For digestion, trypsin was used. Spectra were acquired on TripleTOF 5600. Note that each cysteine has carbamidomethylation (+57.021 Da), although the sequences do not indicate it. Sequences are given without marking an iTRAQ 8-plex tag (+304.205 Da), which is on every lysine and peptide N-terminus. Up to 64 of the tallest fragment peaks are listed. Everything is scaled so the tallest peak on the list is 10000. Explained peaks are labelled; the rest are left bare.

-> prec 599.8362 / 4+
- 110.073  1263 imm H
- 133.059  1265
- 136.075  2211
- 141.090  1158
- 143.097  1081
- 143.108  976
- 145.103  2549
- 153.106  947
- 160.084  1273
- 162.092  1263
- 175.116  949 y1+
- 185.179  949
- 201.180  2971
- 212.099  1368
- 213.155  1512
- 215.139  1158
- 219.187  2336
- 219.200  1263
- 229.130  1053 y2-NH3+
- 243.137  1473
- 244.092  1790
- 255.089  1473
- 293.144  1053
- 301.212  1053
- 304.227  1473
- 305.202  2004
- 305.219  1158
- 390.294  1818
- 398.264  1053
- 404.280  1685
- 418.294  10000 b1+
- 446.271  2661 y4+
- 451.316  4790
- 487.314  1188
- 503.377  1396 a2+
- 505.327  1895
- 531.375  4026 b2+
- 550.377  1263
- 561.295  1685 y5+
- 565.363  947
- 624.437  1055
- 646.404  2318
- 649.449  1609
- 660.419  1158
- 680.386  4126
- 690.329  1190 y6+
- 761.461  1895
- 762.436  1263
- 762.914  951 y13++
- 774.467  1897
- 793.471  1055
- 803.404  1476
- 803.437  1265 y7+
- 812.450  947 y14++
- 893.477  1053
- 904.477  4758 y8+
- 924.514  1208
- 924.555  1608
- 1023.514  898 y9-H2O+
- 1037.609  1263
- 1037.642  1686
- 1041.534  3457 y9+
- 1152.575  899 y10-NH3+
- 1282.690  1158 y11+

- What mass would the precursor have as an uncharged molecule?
  2395.316 Da, obtained as 4 × (m/z − 1.00728).

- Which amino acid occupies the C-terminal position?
  That is arginine (R).

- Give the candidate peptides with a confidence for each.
  LINQVLELQHTLEDLSAR (0.99)

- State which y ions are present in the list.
  y1, y4, y5, y6, y7, y8, y9, y11, y13 and y14.

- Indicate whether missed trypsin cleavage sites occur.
  There are none.